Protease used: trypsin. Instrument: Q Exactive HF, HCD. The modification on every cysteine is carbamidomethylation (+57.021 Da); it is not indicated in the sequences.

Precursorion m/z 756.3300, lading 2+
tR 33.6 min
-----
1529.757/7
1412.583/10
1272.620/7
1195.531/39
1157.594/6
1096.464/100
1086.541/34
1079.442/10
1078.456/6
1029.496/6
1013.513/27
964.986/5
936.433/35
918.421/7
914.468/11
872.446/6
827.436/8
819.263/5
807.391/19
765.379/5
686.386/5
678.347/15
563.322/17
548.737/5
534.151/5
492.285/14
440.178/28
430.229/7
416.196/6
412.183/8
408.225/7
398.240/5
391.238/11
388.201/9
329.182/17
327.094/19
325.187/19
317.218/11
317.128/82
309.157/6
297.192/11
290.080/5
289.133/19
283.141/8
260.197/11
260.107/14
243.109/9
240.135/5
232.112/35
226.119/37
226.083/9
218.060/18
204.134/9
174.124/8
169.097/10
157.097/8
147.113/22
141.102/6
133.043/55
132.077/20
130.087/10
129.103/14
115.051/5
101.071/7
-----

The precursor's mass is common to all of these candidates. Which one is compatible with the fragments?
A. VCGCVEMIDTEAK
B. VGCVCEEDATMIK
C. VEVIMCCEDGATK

The answer is B, VGCVCEEDATMIK. Match counts for b and y ions: 7 for A, 15 for B and 2 for C.

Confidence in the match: 99%
Explained peaks: {"147.113": "y1+", "260.197": "y2+", "391.238": "y3+", "492.285": "y4+", "563.322": "y5+", "678.347": "y6+", "807.391": "y7+", "936.433": "y8+", "1096.464": "y9+", "548.737": "y9++", "1195.531": "y10+", "1412.583": "y12+", "157.097": "b2+", "317.128": "b3+", "416.196": "b4+", "130.087": "y1-NH3+", "918.421": "y8-H2O+", "1078.456": "y9-H2O+", "1079.442": "y9-NH3+", "129.103": "a2+", "289.133": "a3+", "388.201": "a4+", "218.060": "internal-GC", "232.112": "internal-CV-CO", "260.107": "internal-CV", "290.080": "internal-CE", "534.151": "internal-CEED", "133.043": "immonium C(cam)"}